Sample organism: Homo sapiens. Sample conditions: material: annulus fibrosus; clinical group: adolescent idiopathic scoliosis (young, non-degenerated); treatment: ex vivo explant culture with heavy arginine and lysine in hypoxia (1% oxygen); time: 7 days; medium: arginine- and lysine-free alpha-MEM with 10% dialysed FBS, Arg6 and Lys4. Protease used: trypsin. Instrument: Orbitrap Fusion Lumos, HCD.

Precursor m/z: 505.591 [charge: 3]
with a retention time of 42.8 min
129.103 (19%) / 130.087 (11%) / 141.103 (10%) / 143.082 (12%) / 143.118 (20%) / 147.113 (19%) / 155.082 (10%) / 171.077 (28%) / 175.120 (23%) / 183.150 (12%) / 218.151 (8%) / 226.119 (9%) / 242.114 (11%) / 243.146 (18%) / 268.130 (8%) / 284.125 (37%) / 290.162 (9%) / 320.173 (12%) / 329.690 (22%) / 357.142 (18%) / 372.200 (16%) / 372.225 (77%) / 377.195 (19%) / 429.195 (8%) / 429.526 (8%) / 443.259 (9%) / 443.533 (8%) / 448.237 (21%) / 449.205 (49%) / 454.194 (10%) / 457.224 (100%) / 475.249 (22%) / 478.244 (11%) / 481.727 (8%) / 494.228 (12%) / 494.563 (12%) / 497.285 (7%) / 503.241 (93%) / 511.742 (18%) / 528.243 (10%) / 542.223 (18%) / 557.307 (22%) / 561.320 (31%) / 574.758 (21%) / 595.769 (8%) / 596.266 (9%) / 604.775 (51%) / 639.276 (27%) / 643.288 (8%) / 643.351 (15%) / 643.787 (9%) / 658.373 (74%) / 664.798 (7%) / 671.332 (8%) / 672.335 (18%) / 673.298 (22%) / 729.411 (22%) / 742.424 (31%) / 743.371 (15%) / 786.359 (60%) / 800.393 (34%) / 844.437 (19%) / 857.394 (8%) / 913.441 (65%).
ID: [+57.0215]-RSAMPADAPLC[+57.0215]LR [60%]
Marked peaks: 175.120 (y1+); 284.125 (int. PAD); 329.690 (y5++); 372.200 (b3+); 448.237 (y3+); 475.249 (a4+); 503.241 (b4+); 561.320 (y4+); 658.373 (y5+); 671.332 (b6+); 729.411 (y6+); 786.359 (b7+); 844.437 (y7+); 857.394 (b8+)